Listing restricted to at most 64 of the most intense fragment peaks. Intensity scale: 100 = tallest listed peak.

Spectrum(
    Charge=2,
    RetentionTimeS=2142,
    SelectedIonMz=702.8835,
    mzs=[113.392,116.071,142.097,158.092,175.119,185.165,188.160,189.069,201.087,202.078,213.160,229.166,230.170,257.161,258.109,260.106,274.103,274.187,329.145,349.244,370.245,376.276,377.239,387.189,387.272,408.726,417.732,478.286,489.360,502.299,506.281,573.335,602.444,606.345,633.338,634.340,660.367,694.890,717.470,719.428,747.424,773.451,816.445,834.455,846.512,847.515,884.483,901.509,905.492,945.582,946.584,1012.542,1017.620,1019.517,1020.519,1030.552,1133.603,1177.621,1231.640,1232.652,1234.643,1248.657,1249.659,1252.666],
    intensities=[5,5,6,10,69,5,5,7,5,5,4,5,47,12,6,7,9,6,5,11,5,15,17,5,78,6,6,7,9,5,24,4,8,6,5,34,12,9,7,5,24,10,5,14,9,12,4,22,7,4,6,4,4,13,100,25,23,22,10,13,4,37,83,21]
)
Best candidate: MGAEAVEDLLK(+229.16)
Estimated probability: 0.90
Could also be: -
Chemical formula: C58[13C]4H106N13[15N]O20S; Calculated mass: 1403.7533 Da; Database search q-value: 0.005; Source protein: DNA-directed RNA polymerase subunit beta' (rpoC, A0A1Z3W9B4); Residues: 190-200; Measured neutral mass: 1403.752 Da; Order not shown by the fragments: M1-G2, E4-A5
Assigned peaks:
y1: 376.276
y2: 489.360
y3: 602.444
y4: 717.470
y5: 846.512
y6: 945.582
y8++: 573.335
b2: 189.069
b3: 260.106
intact tag: 230.170

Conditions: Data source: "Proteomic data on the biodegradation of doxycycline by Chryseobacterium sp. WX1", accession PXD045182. organism=Chryseobacterium sp. P567. Sample details: strain: WX1; material: cells; time: 24 h; medium: doxycycline degradation medium. Enzyme: trypsin. MS/MS on Orbitrap Exploris 480, fragmentation by HCD.